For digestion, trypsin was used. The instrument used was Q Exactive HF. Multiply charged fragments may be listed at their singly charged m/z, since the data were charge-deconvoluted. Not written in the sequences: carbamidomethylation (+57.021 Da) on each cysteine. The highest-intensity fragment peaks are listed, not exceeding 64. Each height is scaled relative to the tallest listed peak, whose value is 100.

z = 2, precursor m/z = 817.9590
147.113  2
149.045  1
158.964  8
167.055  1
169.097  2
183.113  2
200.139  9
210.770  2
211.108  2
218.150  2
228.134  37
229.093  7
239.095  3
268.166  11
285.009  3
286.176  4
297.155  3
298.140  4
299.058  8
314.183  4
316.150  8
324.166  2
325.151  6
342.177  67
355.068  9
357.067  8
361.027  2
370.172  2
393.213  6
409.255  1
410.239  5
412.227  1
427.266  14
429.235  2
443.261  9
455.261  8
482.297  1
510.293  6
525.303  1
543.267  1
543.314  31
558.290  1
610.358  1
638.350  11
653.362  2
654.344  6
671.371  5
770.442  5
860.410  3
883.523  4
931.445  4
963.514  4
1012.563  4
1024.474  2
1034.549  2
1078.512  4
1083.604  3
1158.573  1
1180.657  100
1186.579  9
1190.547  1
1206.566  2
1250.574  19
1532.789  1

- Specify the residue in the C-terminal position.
  Lysine, K.

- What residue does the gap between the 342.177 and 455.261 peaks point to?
  The peaks are 113.084 apart, matching leucine or isoleucine (L/I) with residue mass 113.084.

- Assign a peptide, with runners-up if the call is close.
  INNIPAELVQPEVAK - 99%

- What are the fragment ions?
  1180.657 y11; 342.177 b3; 228.134 b2; 543.314 y5; 427.266 a4; 638.350 PAELVQ internal; 200.139 a2; 455.261 b4; 229.093 NN internal; 510.293 PAELV internal; 325.151 b3-17; 654.344 y6-17; 671.371 y6; 770.442 y7; 883.523 y8; 298.140 PAE internal; 1012.563 y9; 314.183 a3; 1083.604 y10; 218.150 y2; 653.362 y6-18; 169.097 PA internal; 147.113 y1; 324.166 b3-18; 211.108 b2-17; 429.235 y4-17; 525.303 y5-18

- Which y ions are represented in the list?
  y1, y2, y5, y6, y7, y8, y9, y10 and y11.